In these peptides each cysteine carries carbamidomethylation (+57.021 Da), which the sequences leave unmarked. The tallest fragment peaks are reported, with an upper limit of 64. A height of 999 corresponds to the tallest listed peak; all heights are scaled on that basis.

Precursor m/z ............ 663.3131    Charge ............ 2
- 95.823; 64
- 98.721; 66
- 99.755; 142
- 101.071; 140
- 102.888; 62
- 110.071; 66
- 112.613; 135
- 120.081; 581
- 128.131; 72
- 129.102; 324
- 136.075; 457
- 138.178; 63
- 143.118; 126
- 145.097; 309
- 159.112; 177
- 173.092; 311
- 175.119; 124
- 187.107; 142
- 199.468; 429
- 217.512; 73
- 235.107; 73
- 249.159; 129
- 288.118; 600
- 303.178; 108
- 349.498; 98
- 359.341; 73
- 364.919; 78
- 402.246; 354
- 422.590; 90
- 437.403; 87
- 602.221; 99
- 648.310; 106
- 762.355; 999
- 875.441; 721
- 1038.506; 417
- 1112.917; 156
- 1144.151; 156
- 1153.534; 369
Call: TADYINMDVQR [almost certain, 99%]
Modifications: none
Calculated monoisotopic mass: 1324.6082 Da
Explained intensity: 58%
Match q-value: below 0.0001
Measured neutral mass: 1324.612 Da
Fragment assignments:
| m/z | ion |
|---|---|
| 101.071 | immonium Q |
| 136.075 | immonium Y |
| 145.097 | a_2 |
| 173.092 | b_2 |
| 175.119 | y_1 |
| 288.118 | b_3 |
| 303.178 | y_2 |
| 402.246 | y_3 |
| 648.310 | y_5 |
| 762.355 | y_6 |
| 875.441 | y_7 |
| 1038.506 | y_8 |
| 1153.534 | y_9 |

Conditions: The sample was obtained from Schistosoma mansoni. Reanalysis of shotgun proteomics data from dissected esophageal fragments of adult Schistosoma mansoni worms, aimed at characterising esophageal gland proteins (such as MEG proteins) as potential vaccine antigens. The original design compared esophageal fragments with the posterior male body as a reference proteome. Recorded for this sample: material: esophageal fragment of adult worm; time: adult, 45 days after mouse infection. Proteins were digested with trypsin. Instrument of acquisition: Q Exactive HF.